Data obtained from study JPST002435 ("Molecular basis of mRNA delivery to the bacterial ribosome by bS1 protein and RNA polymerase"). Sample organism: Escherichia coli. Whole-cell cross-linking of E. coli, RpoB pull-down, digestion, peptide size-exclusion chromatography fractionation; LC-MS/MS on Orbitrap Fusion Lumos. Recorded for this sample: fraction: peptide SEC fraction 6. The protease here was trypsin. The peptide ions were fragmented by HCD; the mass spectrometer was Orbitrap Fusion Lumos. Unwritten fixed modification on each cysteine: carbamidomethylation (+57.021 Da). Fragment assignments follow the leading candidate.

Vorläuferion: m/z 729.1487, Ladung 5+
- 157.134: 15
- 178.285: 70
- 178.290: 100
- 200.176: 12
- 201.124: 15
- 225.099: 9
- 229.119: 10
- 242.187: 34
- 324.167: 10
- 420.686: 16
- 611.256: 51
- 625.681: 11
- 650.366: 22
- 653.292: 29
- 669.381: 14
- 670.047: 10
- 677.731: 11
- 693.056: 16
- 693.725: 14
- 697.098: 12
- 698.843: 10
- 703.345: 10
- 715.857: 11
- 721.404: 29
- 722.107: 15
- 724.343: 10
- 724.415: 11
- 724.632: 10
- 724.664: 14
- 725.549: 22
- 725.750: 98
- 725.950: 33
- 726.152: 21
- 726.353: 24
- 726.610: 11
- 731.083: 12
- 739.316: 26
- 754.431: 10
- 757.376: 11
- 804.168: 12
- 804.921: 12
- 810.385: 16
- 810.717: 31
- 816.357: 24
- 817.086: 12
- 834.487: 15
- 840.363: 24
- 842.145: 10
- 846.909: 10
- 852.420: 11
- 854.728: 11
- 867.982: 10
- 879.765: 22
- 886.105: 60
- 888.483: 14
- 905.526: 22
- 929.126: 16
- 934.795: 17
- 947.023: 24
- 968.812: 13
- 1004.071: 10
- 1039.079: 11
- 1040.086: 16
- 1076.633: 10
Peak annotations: 611.256 (y5) | 739.316 (y6 +Q) | 840.363 (y7 +T) | 420.686 (y7^2+) | 225.099 (b2 +SH) | 324.167 (b3 +V) | 653.292 (b6 +EEA) | 816.357 (b7 +Y) | 934.795 (b26^3+) | 725.549 (parent-18^5+) | 725.750 (parent-17^5+) | 725.950 (parent-17^5+ isotope) | 726.152 (parent-17^5+ 2nd isotope) | 726.353 (parent-17^5+ 3rd isotope)
Best hit: SHVEEAYPGDILGLHNHGTIQIGDTFTQGEM[Oxidation]MK (very low); SHVEEAYPGDILGLHNHGTIQIGDTFTQGEMM[Oxidation]K (very low)
Measured neutral mass: 3640.707 Da